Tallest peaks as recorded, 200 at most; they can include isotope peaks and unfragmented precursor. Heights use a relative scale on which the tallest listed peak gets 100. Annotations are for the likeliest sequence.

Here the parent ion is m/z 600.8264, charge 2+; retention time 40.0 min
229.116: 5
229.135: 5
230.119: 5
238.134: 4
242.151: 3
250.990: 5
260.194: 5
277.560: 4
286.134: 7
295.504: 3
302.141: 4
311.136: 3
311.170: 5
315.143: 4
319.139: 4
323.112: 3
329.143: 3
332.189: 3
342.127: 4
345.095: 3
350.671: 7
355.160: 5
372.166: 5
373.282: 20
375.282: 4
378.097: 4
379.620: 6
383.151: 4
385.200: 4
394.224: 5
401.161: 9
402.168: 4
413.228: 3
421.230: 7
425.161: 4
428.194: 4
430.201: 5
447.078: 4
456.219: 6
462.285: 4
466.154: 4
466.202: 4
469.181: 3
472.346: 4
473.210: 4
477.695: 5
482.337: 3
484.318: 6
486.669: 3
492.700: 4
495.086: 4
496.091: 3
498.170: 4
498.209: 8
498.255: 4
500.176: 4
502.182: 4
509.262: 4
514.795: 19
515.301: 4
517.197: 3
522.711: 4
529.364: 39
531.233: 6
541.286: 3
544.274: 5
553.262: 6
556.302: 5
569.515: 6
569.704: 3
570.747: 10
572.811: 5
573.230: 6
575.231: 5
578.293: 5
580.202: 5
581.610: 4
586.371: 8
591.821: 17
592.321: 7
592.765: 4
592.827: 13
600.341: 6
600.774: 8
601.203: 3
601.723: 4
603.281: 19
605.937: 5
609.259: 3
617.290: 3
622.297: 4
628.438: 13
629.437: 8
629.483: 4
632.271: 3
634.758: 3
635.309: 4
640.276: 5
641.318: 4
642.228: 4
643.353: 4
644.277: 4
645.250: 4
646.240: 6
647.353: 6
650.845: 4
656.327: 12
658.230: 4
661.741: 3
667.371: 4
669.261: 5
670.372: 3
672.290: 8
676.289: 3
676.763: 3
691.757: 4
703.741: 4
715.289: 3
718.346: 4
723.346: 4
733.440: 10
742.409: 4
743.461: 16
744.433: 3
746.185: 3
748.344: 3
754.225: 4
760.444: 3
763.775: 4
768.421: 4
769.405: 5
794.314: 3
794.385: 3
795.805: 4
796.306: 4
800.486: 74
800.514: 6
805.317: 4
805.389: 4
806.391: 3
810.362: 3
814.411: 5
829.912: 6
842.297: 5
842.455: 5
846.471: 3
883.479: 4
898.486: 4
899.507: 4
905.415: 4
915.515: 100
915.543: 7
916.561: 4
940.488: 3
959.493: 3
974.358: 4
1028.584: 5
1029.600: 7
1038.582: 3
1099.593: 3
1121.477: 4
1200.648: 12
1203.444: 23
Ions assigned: y9 = 915.515, y8 = 800.486, y5 = 529.364, y3 = 373.282, y10 2+ = 514.795, precursor-H2O 2+ = 591.821, y7 = 743.461, y6 = 628.438, b4 = 401.161, y6 iso1 = 629.437, b7 = 672.290, precursor-H2O 2+ iso1 = 592.321, b3 = 286.134, DL internal = 229.116, y10 = 1028.584, y2 = 260.194, b4-H2O = 383.151, y10 2+ iso1 = 515.301, y4 = 472.346, y9-NH3 = 898.486, b4 iso1 = 402.168, GDVG internal = 329.143, b9-H2O = 810.362
Best match: GDLDGDVGVLLK (99%)
PTMs: none | Molecular formula: C52H89N13O19 | Bonds covered: 9 of 11 | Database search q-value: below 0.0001 | Protein match: Magnesium and cobalt efflux protein corC-like protein (CCNA_00369, A0A0H3C5Q3) | Position in protein: 255-266 | Protein's organism: Caulobacter vibrioides | Cleavage: one end was not made by the enzyme | Order not fixed by the main ion series: G1-D2, L11-K12

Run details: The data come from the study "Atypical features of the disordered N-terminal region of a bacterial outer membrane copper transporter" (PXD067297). Species: Caulobacter vibrioides NA1000. Sample conditions: strain: NA1000; medium: PYE. Cleaved with trypsin. Spectra from timsTOF Pro.